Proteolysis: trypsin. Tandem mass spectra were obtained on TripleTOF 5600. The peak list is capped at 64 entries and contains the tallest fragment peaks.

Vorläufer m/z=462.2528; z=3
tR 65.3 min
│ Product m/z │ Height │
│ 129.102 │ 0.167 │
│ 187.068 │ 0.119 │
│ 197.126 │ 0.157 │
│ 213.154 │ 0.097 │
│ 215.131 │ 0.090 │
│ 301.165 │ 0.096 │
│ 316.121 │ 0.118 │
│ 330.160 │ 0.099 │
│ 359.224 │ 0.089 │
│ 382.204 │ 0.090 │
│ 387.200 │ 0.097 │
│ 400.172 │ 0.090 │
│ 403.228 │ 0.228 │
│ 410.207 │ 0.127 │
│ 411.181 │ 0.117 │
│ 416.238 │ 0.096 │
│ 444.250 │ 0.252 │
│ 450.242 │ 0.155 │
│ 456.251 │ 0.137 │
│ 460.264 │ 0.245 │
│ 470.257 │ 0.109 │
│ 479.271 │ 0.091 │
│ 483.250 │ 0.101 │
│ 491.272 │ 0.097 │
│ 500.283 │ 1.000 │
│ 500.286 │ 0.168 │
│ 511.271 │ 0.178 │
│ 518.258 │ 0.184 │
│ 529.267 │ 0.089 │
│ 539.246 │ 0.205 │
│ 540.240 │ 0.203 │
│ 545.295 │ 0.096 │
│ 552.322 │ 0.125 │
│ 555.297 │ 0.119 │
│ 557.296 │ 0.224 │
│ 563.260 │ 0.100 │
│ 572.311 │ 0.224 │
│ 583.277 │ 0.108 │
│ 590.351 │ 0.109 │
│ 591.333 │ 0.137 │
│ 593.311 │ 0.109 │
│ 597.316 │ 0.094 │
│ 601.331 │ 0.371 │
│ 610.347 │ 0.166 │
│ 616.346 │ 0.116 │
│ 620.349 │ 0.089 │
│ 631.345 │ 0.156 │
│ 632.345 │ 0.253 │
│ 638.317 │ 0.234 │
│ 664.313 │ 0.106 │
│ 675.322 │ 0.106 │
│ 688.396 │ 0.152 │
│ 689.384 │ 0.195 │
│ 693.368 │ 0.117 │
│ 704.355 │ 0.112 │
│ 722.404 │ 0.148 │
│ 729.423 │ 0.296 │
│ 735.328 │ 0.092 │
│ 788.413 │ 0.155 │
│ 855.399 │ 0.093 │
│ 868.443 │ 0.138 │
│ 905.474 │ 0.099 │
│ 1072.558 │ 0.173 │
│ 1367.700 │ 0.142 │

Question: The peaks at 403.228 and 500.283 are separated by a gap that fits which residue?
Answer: The gap equals 97.055 and corresponds to proline (P), which has a residue mass of 97.053.

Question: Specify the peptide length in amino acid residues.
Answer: It has 12 residues.

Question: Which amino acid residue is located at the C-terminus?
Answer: R = arginine.

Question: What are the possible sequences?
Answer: QLADEVKTPVER (0.99)

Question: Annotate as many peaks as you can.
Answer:
403.228 → y3
500.283 → y4
601.331 → y5
301.165 → y5(2+)
729.423 → y6
479.271 → y8(2+)
1072.558 → y9
572.311 → y10(2+)
483.250 → y4-NH3
470.257 → y8-H2O(2+)
410.207 → b4-H2O
411.181 → b4-NH3
539.246 → b5-H2O
638.317 → b6-H2O
868.443 → b8-NH3
597.316 → b11-NH3(2+)
456.251 → parent-H2O(3+)